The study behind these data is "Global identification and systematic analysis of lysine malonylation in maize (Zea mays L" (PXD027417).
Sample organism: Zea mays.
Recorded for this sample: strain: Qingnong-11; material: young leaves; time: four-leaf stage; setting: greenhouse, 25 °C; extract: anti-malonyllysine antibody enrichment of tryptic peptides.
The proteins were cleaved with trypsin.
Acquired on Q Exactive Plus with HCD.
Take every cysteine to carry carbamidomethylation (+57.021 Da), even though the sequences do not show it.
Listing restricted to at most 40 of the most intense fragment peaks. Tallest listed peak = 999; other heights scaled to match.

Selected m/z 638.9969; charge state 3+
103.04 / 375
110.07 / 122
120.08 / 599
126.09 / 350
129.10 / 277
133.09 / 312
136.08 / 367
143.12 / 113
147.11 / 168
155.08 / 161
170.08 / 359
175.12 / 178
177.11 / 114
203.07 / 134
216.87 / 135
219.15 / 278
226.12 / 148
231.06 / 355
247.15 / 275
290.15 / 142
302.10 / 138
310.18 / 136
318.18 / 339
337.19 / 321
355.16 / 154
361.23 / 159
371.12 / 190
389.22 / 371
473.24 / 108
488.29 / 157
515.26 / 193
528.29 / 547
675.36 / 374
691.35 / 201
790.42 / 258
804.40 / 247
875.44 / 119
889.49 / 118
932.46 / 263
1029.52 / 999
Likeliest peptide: VFAAVPSK(mal)PGAEFPNAAR (very high)
Mods: malonylation on K8; Elemental formula: C87H131N23O26; Mass error: +2.8 ppm; Bond coverage: 11 of 17; Observed mass: 1913.969 Da; Order not shown by the fragments: V1-F2, P6-K8, P14-A17
Explained peaks: 175.12 y1; 528.29 y5; 675.36 y6; 804.40 y7; 875.44 y8; 932.46 y9; 1029.52 y10; 515.26 y10++; 247.15 b2; 318.18 b3; 389.22 b4; 488.29 b5; 219.15 a2; 361.23 a4; 155.08 int(PG); 226.12 int(PGA); 290.15 int(FAA); 355.16 int(PGAE); 120.08 immonium F